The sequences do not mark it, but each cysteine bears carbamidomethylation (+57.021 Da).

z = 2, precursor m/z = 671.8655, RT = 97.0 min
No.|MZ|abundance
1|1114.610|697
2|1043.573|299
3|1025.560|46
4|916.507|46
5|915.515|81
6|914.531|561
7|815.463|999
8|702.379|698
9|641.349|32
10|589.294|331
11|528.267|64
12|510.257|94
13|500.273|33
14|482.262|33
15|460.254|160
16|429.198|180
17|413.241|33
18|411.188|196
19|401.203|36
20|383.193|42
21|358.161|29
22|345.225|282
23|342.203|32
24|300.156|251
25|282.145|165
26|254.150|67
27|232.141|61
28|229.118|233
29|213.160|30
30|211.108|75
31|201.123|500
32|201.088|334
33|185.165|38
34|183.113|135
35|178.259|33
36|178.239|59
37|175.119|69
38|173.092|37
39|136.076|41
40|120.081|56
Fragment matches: 175.119: y1 +R, 232.141: y2 +G, 345.225: y3 +L, 460.254: y4 +D, 589.294: y5 +E, 702.379: y6 +L, 815.463: y7 +L, 914.531: y8 +V, 1043.573: y9 +E, 1114.610: y10 +A, 229.118: b2 +EV, 300.156: b3 +A, 429.198: b4 +E, 528.267: b5 +V, 641.349: b6 +L, 1025.560: y9-18, 211.108: b2-18, 282.145: b3-18, 411.188: b4-18, 510.257: b5-18, 201.123: a2, 401.203: a4, 500.273: a5, 173.092: int. AE-28, 185.165: int. VL-28, 201.088: int. AE, 213.160: int. VL, 342.203: int. EVL, 358.161: int. LED, 413.241: int. AEVL
Interpretation: EVAEVLLEDLGR
Probability: 99%
Mods: none
Chemical formula: C58H99N15O21
Cleavages seen: 10 of 11
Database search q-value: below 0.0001
Neutral mass: 1341.716 Da
Residues whose order the peaks leave open: E1-V2

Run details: The specimen is from Moorella thermoacetica ATCC 39073. Sample details: strain: ATCC 39073. Digestion enzyme: trypsin. The mass spectrometer used was Orbitrap Fusion Lumos, with HCD as the fragmentation method.